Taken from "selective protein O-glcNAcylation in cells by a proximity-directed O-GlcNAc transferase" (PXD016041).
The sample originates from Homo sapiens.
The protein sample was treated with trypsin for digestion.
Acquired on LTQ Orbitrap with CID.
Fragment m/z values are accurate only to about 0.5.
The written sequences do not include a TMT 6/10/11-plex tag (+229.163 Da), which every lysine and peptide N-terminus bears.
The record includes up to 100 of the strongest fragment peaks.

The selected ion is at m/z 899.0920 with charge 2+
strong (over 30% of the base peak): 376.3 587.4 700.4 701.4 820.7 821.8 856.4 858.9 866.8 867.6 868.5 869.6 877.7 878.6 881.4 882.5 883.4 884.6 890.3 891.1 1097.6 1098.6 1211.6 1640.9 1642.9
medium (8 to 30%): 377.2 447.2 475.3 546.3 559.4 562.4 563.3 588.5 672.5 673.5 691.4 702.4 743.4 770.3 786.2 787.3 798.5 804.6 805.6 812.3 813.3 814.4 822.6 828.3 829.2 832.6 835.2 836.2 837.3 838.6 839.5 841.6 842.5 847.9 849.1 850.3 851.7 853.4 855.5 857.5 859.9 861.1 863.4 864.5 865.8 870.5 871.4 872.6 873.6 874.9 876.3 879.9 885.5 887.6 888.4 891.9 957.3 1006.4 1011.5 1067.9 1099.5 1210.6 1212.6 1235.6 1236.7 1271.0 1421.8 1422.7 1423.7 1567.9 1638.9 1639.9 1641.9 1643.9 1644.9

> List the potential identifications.
1. KLPVPLESVK: 0.99

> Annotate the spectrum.
| m/z | ion |
|---|---|
| 587.4 | b1 |
| 890.3 | p-H2O 2+ |
| 1097.6 | y8 |
| 700.4 | b2 |
| 376.3 | y1 |
| 1098.6 | y8 isotope |
| 701.4 | b2 isotope |
| 562.4 | y3 |
| 1235.6 | b7 |
| 588.5 | b1 isotope |
| 1210.6 | y9 |
| 1236.7 | b7 isotope |
| 672.5 | a2 |
| 691.4 | y4 |
| 559.4 | a1 |
| 1421.8 | b9 |
| 475.3 | y2 |
| 377.2 | y1 isotope |
| 804.6 | y5 |